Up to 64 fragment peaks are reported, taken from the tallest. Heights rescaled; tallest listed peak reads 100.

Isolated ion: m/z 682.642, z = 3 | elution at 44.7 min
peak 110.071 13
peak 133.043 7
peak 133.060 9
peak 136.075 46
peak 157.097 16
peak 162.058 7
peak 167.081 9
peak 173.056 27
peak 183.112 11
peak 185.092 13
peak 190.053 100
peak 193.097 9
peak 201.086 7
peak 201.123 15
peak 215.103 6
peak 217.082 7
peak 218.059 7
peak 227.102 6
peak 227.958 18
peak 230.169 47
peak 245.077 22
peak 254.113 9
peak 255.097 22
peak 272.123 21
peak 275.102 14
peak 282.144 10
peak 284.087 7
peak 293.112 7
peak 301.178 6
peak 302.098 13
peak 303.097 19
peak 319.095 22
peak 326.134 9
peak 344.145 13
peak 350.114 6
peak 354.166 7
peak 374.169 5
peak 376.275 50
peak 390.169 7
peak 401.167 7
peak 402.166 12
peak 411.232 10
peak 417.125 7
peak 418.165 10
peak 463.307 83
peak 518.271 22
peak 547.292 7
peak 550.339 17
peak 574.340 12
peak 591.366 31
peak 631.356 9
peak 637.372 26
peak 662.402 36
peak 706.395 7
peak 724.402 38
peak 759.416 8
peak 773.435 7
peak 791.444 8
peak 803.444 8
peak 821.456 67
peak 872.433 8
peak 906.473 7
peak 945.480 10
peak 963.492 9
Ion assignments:
136.075 → immonium Y
157.097 → internal PS-28
162.058 → a_1
167.081 → internal PS-18
173.056 → internal DG
185.092 → internal PS
190.053 → b_1
215.103 → internal VD
217.082 → internal DE-28
230.169 → intact tag
245.077 → internal DE
254.113 → internal PSS-18
255.097 → b_2-64
272.123 → internal PSS
275.102 → internal YE-18
284.087 → internal EDG-18
293.112 → internal YE
302.098 → internal EDG
319.095 → b_2
326.134 → internal EVD-18
344.145 → internal EVD
354.166 → b_3-64
376.275 → y_1
390.169 → a_3
411.232 → y_6(2+)
417.125 → internal DEDG
418.165 → b_3
463.307 → y_2
550.339 → y_3
637.372 → y_4
706.395 → y_5-18
724.402 → y_5
803.444 → y_6-18
821.456 → y_6
Likeliest peptide: (+42.01)-M(+15.99)EVDEDGYEVPSSSSK(+229.16) (firm, 99%)
Mods: acetylation on the N-terminus, oxidation on M1 and a TMT 6/10/11-plex tag on K16
Bonds covered: 9 of 15
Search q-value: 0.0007
Protein match: RING-box protein 1A (Roc1a, Q9W5E1)
Species: Drosophila melanogaster
Measured neutral mass: 2044.904 Da
Residues the ladder does not order: D4-V10

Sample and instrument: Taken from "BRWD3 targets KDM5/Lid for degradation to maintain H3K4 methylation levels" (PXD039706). Species: Drosophila melanogaster. Sample details: material: embryos; time: 18-24 h after egg laying; extract: anti-HA immunoprecipitation; mixed conditions: BRWD3-HA IP and Oregon-R control IP, 3 replicates each. The digesting enzyme was trypsin. For these measurements the instrument was Orbitrap Fusion and fragmentation was done by HCD.